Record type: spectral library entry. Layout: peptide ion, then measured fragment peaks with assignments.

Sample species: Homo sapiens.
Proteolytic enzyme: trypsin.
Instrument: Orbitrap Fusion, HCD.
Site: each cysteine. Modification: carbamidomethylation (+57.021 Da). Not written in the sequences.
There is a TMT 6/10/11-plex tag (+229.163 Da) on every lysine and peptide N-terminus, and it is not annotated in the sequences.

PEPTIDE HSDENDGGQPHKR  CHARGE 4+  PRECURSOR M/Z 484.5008
157.061 138
170.120 610
173.148 82
175.119 300 y1
175.154 49
184.117 443 b1++
203.066 65 int(SD)
213.636 99
218.629 77 b2-H2O++
226.270 254
227.634 200 b2++
230.169 634 intact tag
235.120 75 int(PH)
240.149 140
248.181 69
276.141 385 b3-H2O++
285.147 770 b3++
299.910 54
301.132 58
335.671 149
339.234 185 a1
349.668 179 b4++
367.228 650 b1
375.234 194 y4-NH3++
383.747 469 y4++
385.241 71
432.845 55
447.778 70 y5++
454.258 156 b2
455.689 61 b6-NH3++
476.286 175 y6++
496.284 126 y7-NH3++
497.301 52
504.291 88
504.798 999 y7++
515.350 53 y2-NH3
519.677 50
544.792 86
545.286 86
553.805 115 y8-NH3++
562.310 324 y8++
567.305 64
569.288 549 b3
602.302 106
610.820 173 y9-NH3++
611.314 97
619.327 282 y9++
624.812 93
625.323 85
666.832 113
670.344 63
675.340 184 y10-NH3++
683.848 61 y10++
698.325 148 b4
749.461 122 y4-NH3
766.484 108 y4
851.463 63
852.477 71
853.469 52
967.483 59
1176.525 58
Conf.: confident

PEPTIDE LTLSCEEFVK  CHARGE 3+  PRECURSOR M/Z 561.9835
120.080 795 imm. F
133.042 260 imm. C(cam)
135.039 21
139.050 37
175.157 34
199.051 23
199.072 92
211.415 19
219.149 75
226.251 41
226.282 96
230.170 285 intact tag
231.113 23
241.081 75 int(EE-H2O)
248.069 41 int(SC)
249.124 52
259.092 61 int(EE)
290.081 75 int(CE)
299.711 25
313.707 32
315.258 42 a1
322.220 31
331.254 21
343.253 157 b1
348.217 32
375.273 41
376.275 999 y1
386.257 24
393.719 23
400.273 43
416.305 27 a2
419.119 29 int(CEE)
426.287 83 b2-H2O
444.301 402 b2
475.343 700 y2
482.106 18
513.357 26
529.386 42 a3
539.371 49 b3-H2O
557.384 395 b3
616.417 40 a4
621.421 25
622.411 345 y3
626.405 206 b4-H2O
644.416 320 b4
695.424 40
713.436 161
719.552 20
733.441 49 y4-H2O
751.454 110 y4
752.448 33
776.451 95 a5
786.431 53 b5-H2O
787.454 29
801.399 22
804.447 159 b5
842.506 20
880.504 25
905.493 124 a6
932.506 18
933.492 197 b6
986.386 19
1034.534 72 a7
1062.530 185 b7
Conf.: confident

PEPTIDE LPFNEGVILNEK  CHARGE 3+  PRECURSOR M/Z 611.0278
120.081 61 imm. F
173.149 85
186.151 62
187.643 30
188.159 51
220.657 70
226.261 235
226.290 70
230.169 999 intact tag
230.197 67
234.031 34
256.144 40
284.139 50
315.258 279 a1
343.253 632 b1
376.274 466 y1
407.223 79
415.731 45
462.326 99
490.321 448
502.283 40
504.290 50
505.308 125
533.365 80
545.231 39 int(PFNEG)
548.703 41
561.358 406
587.374 116 b3
619.358 267 y3
620.379 44
658.422 38
659.405 852
701.412 96 b4
715.420 50 y4-NH3
730.443 278
732.434 159 y4
733.453 66
830.458 65 b5
844.474 40
845.516 53 y5
846.538 36
859.473 46
877.511 159
887.480 265 b6
958.550 71 a7
986.554 117 b7
987.538 75
990.600 70
1061.631 156
1062.638 197
1063.624 170
1064.639 206
1065.629 303
Conf.: confident